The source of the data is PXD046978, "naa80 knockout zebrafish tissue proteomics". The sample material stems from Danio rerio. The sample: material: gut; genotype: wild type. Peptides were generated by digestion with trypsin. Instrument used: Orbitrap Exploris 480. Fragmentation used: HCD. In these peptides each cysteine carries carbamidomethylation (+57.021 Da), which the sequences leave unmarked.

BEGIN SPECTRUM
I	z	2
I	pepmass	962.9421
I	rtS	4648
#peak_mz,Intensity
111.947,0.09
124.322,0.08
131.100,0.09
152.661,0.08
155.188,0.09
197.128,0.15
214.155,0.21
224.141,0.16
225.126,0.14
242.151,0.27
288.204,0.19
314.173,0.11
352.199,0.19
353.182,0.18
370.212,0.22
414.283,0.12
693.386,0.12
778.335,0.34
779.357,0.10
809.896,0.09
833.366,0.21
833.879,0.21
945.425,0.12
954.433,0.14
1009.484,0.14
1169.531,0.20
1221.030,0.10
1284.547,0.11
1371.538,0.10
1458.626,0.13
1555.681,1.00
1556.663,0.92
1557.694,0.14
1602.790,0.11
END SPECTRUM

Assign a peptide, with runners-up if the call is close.
QLQPSSDCSNDYLEIR 99%

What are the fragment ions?
a2	214.155
b2-H2O	224.141
b2-NH3	225.126
b2	242.151
y2	288.204
b3-H2O	352.199
b3-NH3	353.182
b3	370.212
y5	693.386
y13^2	778.335
y14-H2O^2	833.366
parent-NH3^2	954.433
y8	1009.484
y9	1169.531
y10	1284.547
y12	1458.626
y13	1555.681

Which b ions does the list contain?
b2 and b3.

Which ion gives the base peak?
The ion y13 gives the peak at m/z 1555.681; it corresponds to the last 13 residues (PSSDCSNDYLEIR), charge 1+.